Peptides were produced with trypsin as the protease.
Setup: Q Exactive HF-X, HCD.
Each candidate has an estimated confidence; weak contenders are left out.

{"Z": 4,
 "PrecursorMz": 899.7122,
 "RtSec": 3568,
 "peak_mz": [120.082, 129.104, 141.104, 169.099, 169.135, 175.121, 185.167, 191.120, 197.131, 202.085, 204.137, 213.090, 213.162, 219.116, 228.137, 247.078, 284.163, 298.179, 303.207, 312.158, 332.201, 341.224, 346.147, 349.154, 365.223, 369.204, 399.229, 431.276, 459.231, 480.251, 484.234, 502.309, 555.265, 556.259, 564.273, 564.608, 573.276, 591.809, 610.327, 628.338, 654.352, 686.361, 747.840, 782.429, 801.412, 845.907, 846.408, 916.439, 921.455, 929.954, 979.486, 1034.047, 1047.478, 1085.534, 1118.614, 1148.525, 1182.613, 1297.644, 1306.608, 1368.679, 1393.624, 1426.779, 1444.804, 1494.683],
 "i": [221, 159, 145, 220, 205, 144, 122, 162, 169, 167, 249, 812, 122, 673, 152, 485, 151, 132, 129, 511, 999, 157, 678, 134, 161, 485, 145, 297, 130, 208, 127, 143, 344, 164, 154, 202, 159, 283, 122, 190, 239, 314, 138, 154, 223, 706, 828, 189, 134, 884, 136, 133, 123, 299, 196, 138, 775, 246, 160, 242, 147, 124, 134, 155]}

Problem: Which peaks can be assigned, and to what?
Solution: 175.121 y1 +R, 369.204 y3 +GH, 484.234 y4 +D, 555.265 y5 +A, 801.412 y7 +FV, 916.439 y8 +D, 1047.478 y9 +M, 1148.525 y10 +T, 1306.608 y12 +GT, 1393.624 y13 +S, 1494.683 y14 +T, 747.840 y14(2+), 845.907 y16(2+) +PV, 564.273 y16(3+), 929.954 y18(2+) +PA, 979.486 y19(2+) +V, 1085.534 y21(2+) +PD, 247.078 b2 +MD, 346.147 b3 +V, 459.231 b4 +I, 573.276 b5 +N, 686.361 b6 +L, 1426.779 b13, 782.429 b7-NH3, 298.179 internal SLP, 312.158 internal PDV, 341.224 internal INL, 365.223 internal VPAP, 480.251 internal PDVPA, 120.082 immonium F, 564.608 y16(3+) isotope, 846.408 y16(2+) isotope

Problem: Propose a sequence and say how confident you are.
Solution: MDVINLISKPDSLPDVPAPVTSGTTMDFVADGHR
Confidence: confident
Close rivals: none found
Probable second peptide in the scan: AFIVADPGM[Oxidation]VQFGFVGK/2 at m/z 899.97, with 204.137 y2, 219.116 b2, 303.207 y3, 332.201 b3, 502.309 b5, 1182.613 y11, 1297.644 y12, 1368.679 y13